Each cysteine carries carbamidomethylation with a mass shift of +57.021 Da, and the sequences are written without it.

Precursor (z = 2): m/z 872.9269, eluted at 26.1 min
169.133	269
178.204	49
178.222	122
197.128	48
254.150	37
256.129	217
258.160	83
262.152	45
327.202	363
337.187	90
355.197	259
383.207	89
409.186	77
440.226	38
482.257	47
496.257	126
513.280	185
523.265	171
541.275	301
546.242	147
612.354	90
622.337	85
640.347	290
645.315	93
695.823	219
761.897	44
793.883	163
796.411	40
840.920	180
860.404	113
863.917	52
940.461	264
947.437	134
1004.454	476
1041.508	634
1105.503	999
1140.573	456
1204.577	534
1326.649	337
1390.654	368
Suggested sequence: TGPVWVTGSSQVHM(+15.99)SR
ID confidence: very strong, 99%
Theoretical neutral mass: 1743.8363 Da
Mass error: +1.7 ppm
Explained intensity: 95%
Observed mass: 1743.839 Da
Residues whose order the peaks leave open: T1-G2, S10-Q11, S15-R16
Fragment ions: PV-CO internal at 169.133 | PV internal at 197.128 | GPV internal at 254.150 | b3 at 256.129 | y2 at 262.152 | a4 at 327.202 | b4-H2O at 337.187 | b4 at 355.197 | PVW internal at 383.207 | y3 at 409.186 | GPVW internal at 440.226 | a5 at 513.280 | b5-H2O at 523.265 | b5 at 541.275 | y4 at 546.242 | a6 at 612.354 | b6-H2O at 622.337 | b6 at 640.347 | y5 at 645.315 | y12++ at 695.823 | y14-CH4SO++ at 761.897 | y14++ at 793.883 | y7-CH4SO at 796.411 | parent-CH4SO++ at 840.920 | y7 at 860.404 | parent-H2O++ at 863.917 | y9-CH4SO at 940.461 | y8 at 947.437 | y9 at 1004.454 | y10-CH4SO at 1041.508 | y10 at 1105.503 | y11-CH4SO at 1140.573 | y11 at 1204.577 | y12-CH4SO at 1326.649 | y12 at 1390.654

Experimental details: Synthetic tryptic peptide pools, 1 h LC gradient, Orbitrap Fusion Lumos, DDA with HCD, ion trap CID, ETD fragmentation methods. The sample: run type: standard; material: synthetic tryptic peptide pool. These are HCD spectra. Source: synthetic peptides.